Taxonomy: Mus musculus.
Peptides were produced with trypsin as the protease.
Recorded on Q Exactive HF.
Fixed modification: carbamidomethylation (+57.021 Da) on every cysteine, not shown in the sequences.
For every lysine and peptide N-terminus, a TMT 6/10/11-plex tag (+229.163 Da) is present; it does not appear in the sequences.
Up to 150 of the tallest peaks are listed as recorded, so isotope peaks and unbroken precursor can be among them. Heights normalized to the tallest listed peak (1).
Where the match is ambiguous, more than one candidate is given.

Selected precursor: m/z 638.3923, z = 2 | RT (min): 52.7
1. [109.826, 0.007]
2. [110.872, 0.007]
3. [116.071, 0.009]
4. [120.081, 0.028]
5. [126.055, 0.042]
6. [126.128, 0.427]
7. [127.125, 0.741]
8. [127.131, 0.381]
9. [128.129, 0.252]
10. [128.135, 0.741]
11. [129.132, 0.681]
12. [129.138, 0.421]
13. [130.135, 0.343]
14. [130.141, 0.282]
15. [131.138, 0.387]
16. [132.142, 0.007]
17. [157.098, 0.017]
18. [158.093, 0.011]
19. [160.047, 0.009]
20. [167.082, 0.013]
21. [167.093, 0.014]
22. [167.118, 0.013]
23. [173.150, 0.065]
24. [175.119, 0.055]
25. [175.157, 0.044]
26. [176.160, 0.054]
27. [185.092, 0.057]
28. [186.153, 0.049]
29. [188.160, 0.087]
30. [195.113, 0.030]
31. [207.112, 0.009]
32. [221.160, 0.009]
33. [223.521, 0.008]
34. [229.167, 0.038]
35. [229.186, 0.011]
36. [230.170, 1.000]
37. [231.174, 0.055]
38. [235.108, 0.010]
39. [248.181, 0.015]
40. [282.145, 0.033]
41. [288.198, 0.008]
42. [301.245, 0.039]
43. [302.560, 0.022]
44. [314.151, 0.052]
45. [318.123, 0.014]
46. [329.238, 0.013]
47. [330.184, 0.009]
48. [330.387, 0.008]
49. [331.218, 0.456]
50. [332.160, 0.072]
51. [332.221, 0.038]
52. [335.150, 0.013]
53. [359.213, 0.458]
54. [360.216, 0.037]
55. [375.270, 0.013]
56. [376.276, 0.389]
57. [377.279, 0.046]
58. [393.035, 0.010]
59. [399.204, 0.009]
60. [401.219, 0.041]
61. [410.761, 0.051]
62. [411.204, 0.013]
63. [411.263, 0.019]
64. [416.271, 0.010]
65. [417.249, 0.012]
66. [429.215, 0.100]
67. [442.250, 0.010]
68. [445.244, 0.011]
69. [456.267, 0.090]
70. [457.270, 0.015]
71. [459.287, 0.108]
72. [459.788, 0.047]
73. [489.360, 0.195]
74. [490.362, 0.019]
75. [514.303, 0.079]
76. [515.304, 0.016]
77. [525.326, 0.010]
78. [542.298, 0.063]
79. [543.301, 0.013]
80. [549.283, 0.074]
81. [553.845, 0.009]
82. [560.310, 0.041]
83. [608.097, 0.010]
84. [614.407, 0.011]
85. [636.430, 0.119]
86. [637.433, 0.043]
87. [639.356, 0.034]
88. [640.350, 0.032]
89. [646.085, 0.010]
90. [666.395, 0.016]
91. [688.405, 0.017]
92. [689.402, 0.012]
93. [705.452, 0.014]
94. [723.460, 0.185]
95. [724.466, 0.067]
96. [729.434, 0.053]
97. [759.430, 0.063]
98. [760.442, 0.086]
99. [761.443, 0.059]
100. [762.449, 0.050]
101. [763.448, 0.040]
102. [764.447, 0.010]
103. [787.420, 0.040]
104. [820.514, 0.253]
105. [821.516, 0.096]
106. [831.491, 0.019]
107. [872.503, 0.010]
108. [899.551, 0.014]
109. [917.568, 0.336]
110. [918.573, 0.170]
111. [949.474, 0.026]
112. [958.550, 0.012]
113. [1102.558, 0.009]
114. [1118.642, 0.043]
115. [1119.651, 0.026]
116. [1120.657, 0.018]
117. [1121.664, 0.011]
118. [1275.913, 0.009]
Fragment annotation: 376.28 -> y1+, 489.36 -> y2+, 636.43 -> y3+, 723.46 -> y4+, 820.51 -> y5+, 410.76 -> y5++, 917.57 -> y6+, 459.29 -> y6++, 359.21 -> b1+, 456.27 -> b2+, 640.35 -> b4+, 787.42 -> b5+, 705.45 -> y4-H2O+, 899.55 -> y6-H2O+, 331.22 -> a1+, 525.33 -> a3+, 759.43 -> a5+, 157.10 -> int. PS-CO, 167.08 -> int. PS-H2O, 167.12 -> int. PP-CO, 185.09 -> int. PS, 195.11 -> int. PP, 207.11 -> int. SF-CO, 235.11 -> int. SF, 282.15 -> int. PPS, 314.15 -> int. PSF-H2O, 332.16 -> int. PSF, 429.22 -> int. PPSF, 445.24 -> int. PSFI, 542.30 -> int. PPSFI, 120.08 -> F immonium, 230.17 -> intact tag, 126.13 -> tag reporter, 127.13 -> tag reporter, 127.13 -> tag reporter, 128.13 -> tag reporter, 128.14 -> tag reporter, 129.13 -> tag reporter, 129.14 -> tag reporter, 130.14 -> tag reporter, 130.14 -> tag reporter, 131.14 -> tag reporter, 132.14 -> tag reporter isotope, 231.17 -> intact tag isotope, 332.22 -> a1+ isotope, 360.22 -> b1+ isotope, 377.28 -> y1+ isotope, 411.26 -> y5++ isotope, 457.27 -> b2+ isotope, 459.79 -> y6++ isotope, 490.36 -> y2+ isotope, 543.30 -> int. PPSFI isotope, 637.43 -> y3+ isotope, 724.47 -> y4+ isotope, 821.52 -> y5+ isotope, 918.57 -> y6+ isotope
Likeliest peptide: EPPSFIK
Confidence: 99%
Next best: none
Modified residues: only the fixed ones; Chemical formula: C55[13C]8H100N10[15N]2O15; Backbone bonds with an ion: 6 of 6; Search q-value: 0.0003; From protein: Titin (Ttn, A2ASS6); Measured neutral mass: 1274.770 Da; Residues the ladder does not order: none